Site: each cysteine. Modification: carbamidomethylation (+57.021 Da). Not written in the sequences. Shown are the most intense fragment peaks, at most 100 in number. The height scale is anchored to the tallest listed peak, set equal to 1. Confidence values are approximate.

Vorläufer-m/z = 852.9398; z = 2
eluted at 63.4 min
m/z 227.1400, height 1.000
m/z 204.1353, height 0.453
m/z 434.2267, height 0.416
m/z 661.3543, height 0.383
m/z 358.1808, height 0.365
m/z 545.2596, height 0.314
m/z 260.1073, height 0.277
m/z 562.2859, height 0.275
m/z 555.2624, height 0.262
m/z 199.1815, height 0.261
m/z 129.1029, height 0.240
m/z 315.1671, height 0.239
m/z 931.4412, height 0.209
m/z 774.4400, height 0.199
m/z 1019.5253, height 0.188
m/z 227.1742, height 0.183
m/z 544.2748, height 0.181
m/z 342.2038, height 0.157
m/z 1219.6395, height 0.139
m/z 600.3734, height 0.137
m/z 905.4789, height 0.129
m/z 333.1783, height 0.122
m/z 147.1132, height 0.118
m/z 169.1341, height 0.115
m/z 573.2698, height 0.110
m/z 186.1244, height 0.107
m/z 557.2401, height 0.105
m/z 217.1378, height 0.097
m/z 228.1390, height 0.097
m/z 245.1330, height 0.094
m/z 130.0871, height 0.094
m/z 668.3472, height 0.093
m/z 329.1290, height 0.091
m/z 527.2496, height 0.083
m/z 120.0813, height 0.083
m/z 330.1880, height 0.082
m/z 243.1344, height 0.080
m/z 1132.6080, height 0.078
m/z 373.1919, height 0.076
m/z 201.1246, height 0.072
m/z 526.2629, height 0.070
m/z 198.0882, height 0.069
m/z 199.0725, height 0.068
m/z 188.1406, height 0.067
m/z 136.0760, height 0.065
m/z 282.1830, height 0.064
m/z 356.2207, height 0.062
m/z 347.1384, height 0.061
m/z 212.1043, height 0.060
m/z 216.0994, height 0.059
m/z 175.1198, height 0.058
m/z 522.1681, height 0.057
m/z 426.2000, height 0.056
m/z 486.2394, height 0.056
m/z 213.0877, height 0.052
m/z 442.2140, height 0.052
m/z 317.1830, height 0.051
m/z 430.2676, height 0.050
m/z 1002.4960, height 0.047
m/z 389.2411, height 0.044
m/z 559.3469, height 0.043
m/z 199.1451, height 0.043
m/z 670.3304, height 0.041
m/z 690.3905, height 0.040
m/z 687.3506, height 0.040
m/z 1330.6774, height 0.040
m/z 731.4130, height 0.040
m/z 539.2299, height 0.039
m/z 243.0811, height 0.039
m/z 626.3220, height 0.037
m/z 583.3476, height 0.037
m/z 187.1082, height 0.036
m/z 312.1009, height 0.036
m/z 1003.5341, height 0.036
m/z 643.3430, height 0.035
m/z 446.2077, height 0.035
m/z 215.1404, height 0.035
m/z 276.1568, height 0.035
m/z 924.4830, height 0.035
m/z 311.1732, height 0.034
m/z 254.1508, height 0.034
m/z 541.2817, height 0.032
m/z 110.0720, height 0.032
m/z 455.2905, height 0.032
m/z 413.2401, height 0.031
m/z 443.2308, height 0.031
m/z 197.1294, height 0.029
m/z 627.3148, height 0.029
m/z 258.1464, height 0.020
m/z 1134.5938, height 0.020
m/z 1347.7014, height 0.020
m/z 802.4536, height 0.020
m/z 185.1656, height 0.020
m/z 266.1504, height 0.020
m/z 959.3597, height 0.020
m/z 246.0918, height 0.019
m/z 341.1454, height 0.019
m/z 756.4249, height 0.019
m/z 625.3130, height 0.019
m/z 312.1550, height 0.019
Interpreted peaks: 147.1132 (y1); 204.1353 (y2); 333.1783 (y3); 434.2267 (y4); 562.2859 (y5); 661.3543 (y6); 774.4400 (y7); 905.4789 (y8); 1019.5253 (y9); 1132.6080 (y10); 1219.6395 (y11); 1347.7014 (y12); 227.1400 (b2); 358.1808 (b3); 486.2394 (b4); 573.2698 (b5); 931.4412 (b8); 129.1029 (y1-H2O); 130.0871 (y1-NH3); 186.1244 (y2-H2O); 187.1082 (y2-NH3); 315.1671 (y3-H2O); 544.2748 (y5-H2O); 545.2596 (y5-NH3); 643.3430 (y6-H2O); 756.4249 (y7-H2O); 1002.4960 (y9-NH3); 1330.6774 (y12-NH3); 555.2624 (b5-H2O); 668.3472 (b6-H2O); 199.1451 (a2); 330.1880 (a3); 198.0882 (int(QS-H2O)); 201.1246 (int(SL)); 216.0994 (int(QS)); 217.1378 (int(LM-CO)); 245.1330 (int(LM)); 246.0918 (int(NM)); 260.1073 (int(MQ)); 329.1290 (int(MQS-H2O)); 347.1384 (int(MQS)); 373.1919 (int(LMQ)); 446.2077 (int(SLNM))
Peptide: (+42.01)-ALMQSLNMLVQTEGK, 99%
PTMs: acetylation on the N-terminus
Monoisotopic mass: 1703.8586 Da
Precursor mass error: +3.8 ppm
Cleavages seen: 13 of 14
Protein: Probable bifunctional dTTP/UTP pyrophosphatase/methyltransferase protein (ASMTL, O95671)
Location: 569-583
Taxon: Homo sapiens
Residues whose order the peaks leave open: A1-L2

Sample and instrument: The sample originates from Homo sapiens. The peptides result from digestion with trypsin. Fragmentation: HCD.